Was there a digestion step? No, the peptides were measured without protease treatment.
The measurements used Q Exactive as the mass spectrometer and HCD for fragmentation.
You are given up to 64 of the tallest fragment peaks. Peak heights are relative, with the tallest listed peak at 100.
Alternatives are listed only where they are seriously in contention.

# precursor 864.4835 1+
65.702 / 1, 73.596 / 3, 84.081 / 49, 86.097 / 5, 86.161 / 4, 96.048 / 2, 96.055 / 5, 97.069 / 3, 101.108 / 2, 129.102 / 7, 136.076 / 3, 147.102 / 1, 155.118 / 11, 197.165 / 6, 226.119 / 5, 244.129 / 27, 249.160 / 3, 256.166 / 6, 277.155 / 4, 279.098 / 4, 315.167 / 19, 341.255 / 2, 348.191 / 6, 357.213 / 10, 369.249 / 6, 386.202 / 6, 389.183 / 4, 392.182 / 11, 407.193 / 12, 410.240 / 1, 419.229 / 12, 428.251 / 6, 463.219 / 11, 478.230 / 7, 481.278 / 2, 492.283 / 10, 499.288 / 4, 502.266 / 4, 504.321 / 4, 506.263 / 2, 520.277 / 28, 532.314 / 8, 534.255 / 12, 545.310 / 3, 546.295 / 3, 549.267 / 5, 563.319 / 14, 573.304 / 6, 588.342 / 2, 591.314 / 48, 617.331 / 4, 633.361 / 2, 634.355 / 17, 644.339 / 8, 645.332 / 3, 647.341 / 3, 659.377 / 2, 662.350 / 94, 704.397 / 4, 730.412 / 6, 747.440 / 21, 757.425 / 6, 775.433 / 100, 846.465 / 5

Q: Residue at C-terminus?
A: Alanine (A).

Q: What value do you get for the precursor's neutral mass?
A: Applying (m/z − 1.00728) × 1 yields 863.476 Da.

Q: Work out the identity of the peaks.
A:
| m/z | ion |
|---|---|
| 244.129 | b2 +KD |
| 407.193 | b3 +Y |
| 520.277 | b4 +L |
| 591.314 | b5 +A |
| 662.350 | b6 +A |
| 775.433 | b7 +I |
| 256.166 | y3-18 |
| 502.266 | b4-18 |
| 573.304 | b5-18 |
| 644.339 | b6-18 |
| 757.425 | b7-18 |
| 101.108 | a1 |
| 492.283 | a4 |
| 563.319 | a5 |
| 634.355 | a6 |
| 747.440 | a7 |
| 846.465 | parent-18 |
| 249.160 | internal-YL-28 |
| 277.155 | internal-YL |
| 279.098 | internal-DY |
| 348.191 | internal-YLA |
| 369.249 | internal-LAAI |
| 392.182 | internal-DYL |
| 419.229 | internal-YLAA |
| 463.219 | internal-DYLA |
| 84.081 | immonium K-17 |
| 86.097 | immonium L/I |
| 136.076 | immonium Y |

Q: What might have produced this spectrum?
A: KDYLAAIA
Estimated confidence: 99%
Competing matches: none in contention

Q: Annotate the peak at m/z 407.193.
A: The m/z 407.193 peak is b3, meaning the first 3 residues (KDY), charge 1+.

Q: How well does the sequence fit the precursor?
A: That is an error of +1.1 ppm, since the calculated m/z is 864.4825.